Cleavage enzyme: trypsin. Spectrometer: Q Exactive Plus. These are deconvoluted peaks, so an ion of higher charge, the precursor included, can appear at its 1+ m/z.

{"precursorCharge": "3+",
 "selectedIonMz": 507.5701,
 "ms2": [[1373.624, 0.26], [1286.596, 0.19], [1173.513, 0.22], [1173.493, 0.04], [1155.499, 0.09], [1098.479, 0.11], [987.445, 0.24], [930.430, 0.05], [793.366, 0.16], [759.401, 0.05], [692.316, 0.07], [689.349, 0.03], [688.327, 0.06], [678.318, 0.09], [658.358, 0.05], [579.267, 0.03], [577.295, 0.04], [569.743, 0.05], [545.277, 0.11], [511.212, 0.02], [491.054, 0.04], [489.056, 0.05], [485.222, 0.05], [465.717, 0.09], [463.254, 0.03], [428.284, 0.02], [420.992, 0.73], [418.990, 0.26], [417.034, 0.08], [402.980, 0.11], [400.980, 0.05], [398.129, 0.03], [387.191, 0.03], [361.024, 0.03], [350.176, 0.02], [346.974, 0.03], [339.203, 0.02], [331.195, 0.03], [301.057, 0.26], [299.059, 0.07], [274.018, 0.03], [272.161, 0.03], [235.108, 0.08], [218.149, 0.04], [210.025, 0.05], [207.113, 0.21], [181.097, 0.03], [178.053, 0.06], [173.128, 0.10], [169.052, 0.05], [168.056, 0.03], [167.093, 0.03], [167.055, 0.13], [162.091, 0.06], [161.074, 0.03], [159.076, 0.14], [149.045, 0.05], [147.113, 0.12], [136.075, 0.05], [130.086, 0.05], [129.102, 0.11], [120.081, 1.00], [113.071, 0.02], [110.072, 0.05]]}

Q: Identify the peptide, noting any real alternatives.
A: FSIE[Carbamidomethyl]GHTDNTGSAK
Probability: 90%

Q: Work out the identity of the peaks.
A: y1 = 147.113 | y2 = 218.149 | y5 = 463.254 | y6 = 577.295 | y7 = 692.316 | y8 = 793.366 | y9 = 930.430 | y9++ = 465.717 | y10 = 987.445 | y11 = 1173.513 | y12 = 1286.596 | y13 = 1373.624 | b2 = 235.108 | y1-H2O = 129.102 | y1-NH3 = 130.086 | y10-H2O++ = 485.222 | y11-H2O = 1155.499 | y13-H2O++ = 678.318 | a2 = 207.113 | int. TG = 159.076 | immonium H = 110.072 | immonium F = 120.081